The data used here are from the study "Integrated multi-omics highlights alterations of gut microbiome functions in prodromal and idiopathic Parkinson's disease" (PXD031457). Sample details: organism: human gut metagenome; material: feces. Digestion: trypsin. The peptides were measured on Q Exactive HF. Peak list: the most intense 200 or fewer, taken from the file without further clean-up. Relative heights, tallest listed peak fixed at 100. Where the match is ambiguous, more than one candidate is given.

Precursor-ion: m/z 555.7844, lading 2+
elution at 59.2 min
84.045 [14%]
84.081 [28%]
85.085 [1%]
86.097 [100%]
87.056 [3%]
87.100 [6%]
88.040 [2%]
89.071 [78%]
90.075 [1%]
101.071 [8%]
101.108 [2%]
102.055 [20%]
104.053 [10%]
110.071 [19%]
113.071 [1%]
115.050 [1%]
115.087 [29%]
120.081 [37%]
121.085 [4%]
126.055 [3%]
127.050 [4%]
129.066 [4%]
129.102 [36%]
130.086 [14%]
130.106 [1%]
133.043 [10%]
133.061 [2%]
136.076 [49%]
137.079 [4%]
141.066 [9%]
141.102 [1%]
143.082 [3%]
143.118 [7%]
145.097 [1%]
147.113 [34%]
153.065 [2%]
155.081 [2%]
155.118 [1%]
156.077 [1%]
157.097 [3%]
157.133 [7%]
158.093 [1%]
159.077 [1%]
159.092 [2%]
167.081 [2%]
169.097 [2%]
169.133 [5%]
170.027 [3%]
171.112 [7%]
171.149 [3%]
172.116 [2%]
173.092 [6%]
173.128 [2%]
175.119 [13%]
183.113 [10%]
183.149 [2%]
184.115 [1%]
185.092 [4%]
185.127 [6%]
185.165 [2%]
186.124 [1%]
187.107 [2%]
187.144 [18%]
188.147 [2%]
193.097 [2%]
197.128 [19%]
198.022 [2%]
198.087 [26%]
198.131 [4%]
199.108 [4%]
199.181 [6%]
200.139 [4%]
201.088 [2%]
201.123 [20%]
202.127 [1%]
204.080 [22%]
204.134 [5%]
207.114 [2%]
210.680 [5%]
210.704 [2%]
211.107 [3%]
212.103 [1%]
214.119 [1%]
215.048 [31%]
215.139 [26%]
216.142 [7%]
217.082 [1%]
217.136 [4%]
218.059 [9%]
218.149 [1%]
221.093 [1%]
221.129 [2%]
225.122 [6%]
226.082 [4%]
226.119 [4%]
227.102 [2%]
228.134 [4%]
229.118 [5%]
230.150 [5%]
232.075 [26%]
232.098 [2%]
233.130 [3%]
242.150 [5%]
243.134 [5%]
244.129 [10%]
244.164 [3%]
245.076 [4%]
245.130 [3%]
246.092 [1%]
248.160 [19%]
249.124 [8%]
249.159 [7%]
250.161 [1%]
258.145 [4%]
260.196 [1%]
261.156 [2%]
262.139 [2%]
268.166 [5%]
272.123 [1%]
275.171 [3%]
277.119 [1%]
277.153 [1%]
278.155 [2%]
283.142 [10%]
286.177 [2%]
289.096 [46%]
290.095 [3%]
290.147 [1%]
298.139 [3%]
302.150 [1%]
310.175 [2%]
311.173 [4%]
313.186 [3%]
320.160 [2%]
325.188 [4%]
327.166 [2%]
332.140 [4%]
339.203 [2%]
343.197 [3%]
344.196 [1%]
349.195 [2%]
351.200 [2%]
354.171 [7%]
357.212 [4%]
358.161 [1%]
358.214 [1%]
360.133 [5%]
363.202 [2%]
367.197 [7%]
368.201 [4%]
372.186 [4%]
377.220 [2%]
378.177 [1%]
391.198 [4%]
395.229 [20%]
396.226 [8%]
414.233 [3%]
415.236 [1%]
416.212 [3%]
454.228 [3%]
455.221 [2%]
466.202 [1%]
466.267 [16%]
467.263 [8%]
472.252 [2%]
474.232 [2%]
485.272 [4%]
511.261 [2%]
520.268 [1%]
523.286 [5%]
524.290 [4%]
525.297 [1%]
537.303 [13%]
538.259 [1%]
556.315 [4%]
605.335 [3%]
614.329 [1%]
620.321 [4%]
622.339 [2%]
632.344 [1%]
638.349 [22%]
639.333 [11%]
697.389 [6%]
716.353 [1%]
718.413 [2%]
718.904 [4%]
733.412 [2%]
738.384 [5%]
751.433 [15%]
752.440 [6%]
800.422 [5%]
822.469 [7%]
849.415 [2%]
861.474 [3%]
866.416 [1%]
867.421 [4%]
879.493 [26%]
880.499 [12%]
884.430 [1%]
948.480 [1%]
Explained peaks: 86.097 (Imm-L/I); 289.096 (b3); 120.081 (Imm-F); 129.102 (y1-H2O); 147.113 (y1); 84.081 (Imm-K-NH3); 879.493 (y9); 232.075 (b2); 638.349 (y6); 204.080 (a2); 395.229 (y3); 248.160 (y2); 466.267 (y4); 751.433 (y7); 130.086 (y1-NH3); 537.303 (y5); 880.499 (y9 isotope); 244.129 (TAA internal); 133.043 (Imm-C(cam)); 822.469 (y8); 87.100 (Imm-L/I isotope); 752.440 (y7 isotope); 360.133 (b4); 268.166 (ALT-H2O internal); 242.150 (GAL internal); 230.150 (y2-H2O); 226.119 (TAA-H2O internal); 391.198 (TAAF internal); 357.212 (ALTA internal); 332.140 (a4); 121.085 (Imm-F isotope); 861.474 (y9-H2O); 245.130 (TAA internal isotope); 343.197 (GALT internal); 286.177 (ALT internal); 377.220 (y3-H2O); 511.261 (y10-H2O++); 320.160 (AFT internal); 101.108 (Imm-K); 130.106 (y1-H2O isotope); 290.147 (AAF internal); 520.268 (y10++); 302.150 (AFT-H2O internal); 85.085 (Imm-K-NH3 isotope); 358.214 (ALTA internal isotope)
Peptide: AC(cam)GALTAAFTK (near certain)
Modifications: carbamidomethylation on C2 | Chemical formula: C48H79N13O15S | Precursor mass error: +0.3 ppm | Bond coverage: 10 of 10